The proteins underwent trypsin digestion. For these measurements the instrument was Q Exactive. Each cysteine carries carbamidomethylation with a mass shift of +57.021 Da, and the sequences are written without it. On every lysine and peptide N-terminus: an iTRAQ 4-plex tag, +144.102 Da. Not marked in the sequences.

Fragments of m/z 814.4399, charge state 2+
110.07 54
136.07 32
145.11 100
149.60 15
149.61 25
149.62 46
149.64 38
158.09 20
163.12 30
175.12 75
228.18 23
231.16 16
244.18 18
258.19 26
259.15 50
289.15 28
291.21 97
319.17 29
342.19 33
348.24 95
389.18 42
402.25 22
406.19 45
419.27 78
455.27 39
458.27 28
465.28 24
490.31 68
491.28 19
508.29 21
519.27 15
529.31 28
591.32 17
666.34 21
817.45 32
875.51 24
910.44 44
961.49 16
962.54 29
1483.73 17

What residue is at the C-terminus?
That is lysine (K).

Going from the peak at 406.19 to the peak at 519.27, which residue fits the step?
A residue mass of 113.08, that of leucine or isoleucine (L/I), matches the observed gap of 113.08.

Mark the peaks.
291.21 y1 +K, 348.24 y2 +G, 419.27 y3 +A, 490.31 y4 +A, 875.51 y8, 962.54 y9 +S, 259.15 b1 +N, 406.19 b2 +M(+15.99), 519.27 b3 +L, 666.34 b4 +F, 402.25 y3-NH3, 342.19 b2-CH4SO, 455.27 b3-CH4SO, 961.49 b8-CH4SO, 231.16 a1, 491.28 a3, 145.11 cleaved tag

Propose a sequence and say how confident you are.
NM(+15.99)LFSGTNIAAGK
Conf.: 0.99

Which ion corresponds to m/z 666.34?
m/z 666.34 is assigned as b4, that is, the first 4 residues (NMLF), charge 1+.

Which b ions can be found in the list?
b1, b2, b3 and b4.